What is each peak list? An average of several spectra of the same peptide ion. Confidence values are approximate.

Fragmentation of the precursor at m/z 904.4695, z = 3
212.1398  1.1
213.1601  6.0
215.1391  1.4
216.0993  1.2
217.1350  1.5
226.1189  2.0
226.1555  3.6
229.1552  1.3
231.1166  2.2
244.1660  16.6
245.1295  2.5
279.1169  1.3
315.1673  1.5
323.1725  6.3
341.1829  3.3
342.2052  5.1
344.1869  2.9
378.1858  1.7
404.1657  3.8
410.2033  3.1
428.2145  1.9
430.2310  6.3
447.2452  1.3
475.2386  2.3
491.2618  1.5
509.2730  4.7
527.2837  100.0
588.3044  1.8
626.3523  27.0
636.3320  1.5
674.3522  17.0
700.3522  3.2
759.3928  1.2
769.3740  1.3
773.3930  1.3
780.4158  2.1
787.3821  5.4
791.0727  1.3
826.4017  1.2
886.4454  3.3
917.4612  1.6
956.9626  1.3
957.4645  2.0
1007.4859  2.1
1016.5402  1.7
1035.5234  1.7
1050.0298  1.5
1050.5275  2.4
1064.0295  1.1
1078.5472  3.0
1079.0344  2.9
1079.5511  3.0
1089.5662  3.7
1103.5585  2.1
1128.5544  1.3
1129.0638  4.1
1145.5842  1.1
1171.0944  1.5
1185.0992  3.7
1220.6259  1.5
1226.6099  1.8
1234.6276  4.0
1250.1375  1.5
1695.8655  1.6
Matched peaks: 213.1601 -> b2; 226.1555 -> y2-18; 244.1660 -> y2; 342.2052 -> b3; 344.1869 -> internal EIT; 780.4158 -> y6; 1016.5402 -> y8; 1050.0298 -> y17(2+); 1050.5275 -> y17(2+) iso1; 1078.5472 -> y18(2+); 1079.0344 -> y18(2+) iso1; 1079.5511 -> b10-18; 1103.5585 -> b19(2+); 1128.5544 -> y9-17; 1129.0638 -> y19(2+); 1145.5842 -> y9; 1185.0992 -> b20(2+); 1226.6099 -> b11; 1234.6276 -> b21(2+); 1250.1375 -> y21(2+); 1695.8655 -> b15
What it could be:
1. VLEITGPHSYEQVLEHVHHYVPK | 99%
Mods: none
Theoretical neutral mass: 2710.3867 Da
Matched intensity: 24%
Protein's organism: Escherichia coli
Residues whose order the peaks leave open: V1-L2, P7-E11, Q12-L14, H16-V17, P22-K23

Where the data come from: Species: Escherichia coli. Fragmented using HCD.